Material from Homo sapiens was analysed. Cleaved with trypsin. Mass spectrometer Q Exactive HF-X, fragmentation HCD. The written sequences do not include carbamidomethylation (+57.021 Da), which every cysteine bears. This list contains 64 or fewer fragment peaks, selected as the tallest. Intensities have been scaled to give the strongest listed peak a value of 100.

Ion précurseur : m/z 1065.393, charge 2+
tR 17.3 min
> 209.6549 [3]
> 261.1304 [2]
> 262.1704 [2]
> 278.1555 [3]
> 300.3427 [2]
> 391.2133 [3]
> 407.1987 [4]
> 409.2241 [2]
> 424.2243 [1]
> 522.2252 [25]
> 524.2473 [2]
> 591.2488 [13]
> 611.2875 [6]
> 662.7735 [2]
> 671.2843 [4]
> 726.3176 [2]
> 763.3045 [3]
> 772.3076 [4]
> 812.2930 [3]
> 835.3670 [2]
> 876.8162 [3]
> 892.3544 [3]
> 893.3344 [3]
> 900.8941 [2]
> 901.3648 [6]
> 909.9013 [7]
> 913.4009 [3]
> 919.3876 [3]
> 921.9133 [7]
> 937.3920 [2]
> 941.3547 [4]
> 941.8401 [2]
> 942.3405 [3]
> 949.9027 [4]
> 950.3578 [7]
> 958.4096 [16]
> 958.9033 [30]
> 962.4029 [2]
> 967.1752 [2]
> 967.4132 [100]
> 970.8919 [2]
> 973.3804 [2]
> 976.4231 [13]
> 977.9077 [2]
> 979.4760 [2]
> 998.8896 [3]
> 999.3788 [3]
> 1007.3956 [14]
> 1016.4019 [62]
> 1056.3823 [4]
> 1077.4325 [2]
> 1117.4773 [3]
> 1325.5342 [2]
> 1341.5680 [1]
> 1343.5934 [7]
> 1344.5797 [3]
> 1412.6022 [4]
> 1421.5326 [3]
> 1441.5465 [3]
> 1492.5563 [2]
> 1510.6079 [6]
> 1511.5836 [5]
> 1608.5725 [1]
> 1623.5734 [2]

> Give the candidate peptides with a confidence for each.
DR(+6)EDS(ph)PER(+6)CS(ph)DSDEEK(+4)
Certainty: high
Close rivals: DR(+6)EDS(ph)PER(+6)CSDS(ph)DEEK(+4) - very low
Too few site-determining ions to place the modification firmly.

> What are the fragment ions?
261.1304 = b2-NH3, 262.1704 = y2-H2O, 278.1555 = b2, 391.2133 = y3-H2O, 407.1987 = b3, 409.2241 = y3, 522.2252 = b4, 524.2473 = y4, 591.2488 = b5-H3PO4, 611.2875 = y5, 726.3176 = y6, 812.2930 = b13-H3PO4++, 876.8162 = b14-H3PO4++, 958.9033 = y15-H3PO4++, 979.4760 = b8-H3PO4, 998.8896 = y15-H2O++, 999.3788 = y15-NH3++, 1016.4019 = precursor-H3PO4++, 1056.3823 = precursor-H2O++, 1077.4325 = b8, 1117.4773 = y9-H3PO4, 1343.5934 = y11-H3PO4, 1421.5326 = b11-H3PO4, 1441.5465 = y11, 1608.5725 = y12, 1623.5734 = b13-H3PO4